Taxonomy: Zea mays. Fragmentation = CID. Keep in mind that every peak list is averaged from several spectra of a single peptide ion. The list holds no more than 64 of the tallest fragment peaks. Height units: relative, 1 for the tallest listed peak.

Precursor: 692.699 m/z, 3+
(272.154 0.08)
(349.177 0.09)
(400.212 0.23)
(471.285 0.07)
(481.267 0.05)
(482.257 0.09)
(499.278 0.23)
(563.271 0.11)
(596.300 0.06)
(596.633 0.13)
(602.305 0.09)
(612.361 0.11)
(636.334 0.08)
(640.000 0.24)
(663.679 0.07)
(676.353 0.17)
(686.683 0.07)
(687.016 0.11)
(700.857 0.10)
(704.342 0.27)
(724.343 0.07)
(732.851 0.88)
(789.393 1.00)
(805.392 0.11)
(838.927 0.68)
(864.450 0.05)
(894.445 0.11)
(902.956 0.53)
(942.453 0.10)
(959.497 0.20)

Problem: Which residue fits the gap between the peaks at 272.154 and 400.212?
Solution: The observed gap, 128.058, agrees with the residue mass of glutamine (Q), 128.059.

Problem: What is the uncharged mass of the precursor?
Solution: Take the m/z, subtract 1.00728, multiply what remains by 3, and you get 2075.075 Da.

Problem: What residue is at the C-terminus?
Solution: R (arginine).

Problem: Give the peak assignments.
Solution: 349.177 y3 | 563.271 y5 | 676.353 y6 | 805.392 y7 | 942.453 y8 | 704.342 y12(2+) | 732.851 y13(2+) | 789.393 y14(2+) | 838.927 y15(2+) | 902.956 y16(2+) | 602.305 y16(3+) | 959.497 y17(2+) | 640.000 y17(3+) | 663.679 y18(3+) | 272.154 b3 | 400.212 b4 | 499.278 b5 | 612.361 b6 | 636.334 b12(2+) | 700.857 b13(2+) | 864.450 b16(2+) | 724.343 y13-NH3(2+) | 894.445 y16-NH3(2+) | 481.267 b5-H2O | 482.257 b5-NH3 | 471.285 a5 | 686.683 parent-H2O(3+) | 687.016 parent-NH3(3+)

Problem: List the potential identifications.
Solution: SALQVLGPRPDHELVDSSR, 99%